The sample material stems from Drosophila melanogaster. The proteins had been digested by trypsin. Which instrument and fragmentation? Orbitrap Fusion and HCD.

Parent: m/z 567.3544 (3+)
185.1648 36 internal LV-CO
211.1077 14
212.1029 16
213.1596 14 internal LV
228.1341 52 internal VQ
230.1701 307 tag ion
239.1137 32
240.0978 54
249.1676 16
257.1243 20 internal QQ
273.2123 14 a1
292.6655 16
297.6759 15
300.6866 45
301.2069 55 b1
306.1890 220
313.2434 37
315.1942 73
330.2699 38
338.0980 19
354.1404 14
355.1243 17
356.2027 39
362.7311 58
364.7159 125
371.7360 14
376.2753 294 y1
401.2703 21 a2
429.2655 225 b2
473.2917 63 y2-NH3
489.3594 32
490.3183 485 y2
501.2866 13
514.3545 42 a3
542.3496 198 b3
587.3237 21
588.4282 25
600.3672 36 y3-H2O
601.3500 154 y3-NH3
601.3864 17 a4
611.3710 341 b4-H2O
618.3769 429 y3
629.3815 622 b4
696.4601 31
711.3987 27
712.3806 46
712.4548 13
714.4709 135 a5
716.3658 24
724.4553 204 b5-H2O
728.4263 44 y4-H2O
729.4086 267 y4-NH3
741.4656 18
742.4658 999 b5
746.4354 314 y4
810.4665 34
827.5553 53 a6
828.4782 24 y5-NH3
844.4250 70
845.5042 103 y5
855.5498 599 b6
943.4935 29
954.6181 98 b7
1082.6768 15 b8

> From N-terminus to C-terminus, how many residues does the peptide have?
Number of residues: 11.

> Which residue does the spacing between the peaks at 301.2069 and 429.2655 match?
With a residue mass of 128.0586, glutamine (Q) matches the gap of 128.0586.

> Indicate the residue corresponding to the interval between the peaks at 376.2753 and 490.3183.
That is a gap of 114.0430, so it matches asparagine (N) (residue mass 114.0429).

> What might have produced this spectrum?
(+229.16)-AQISLLVQQNK(+229.16) (99%)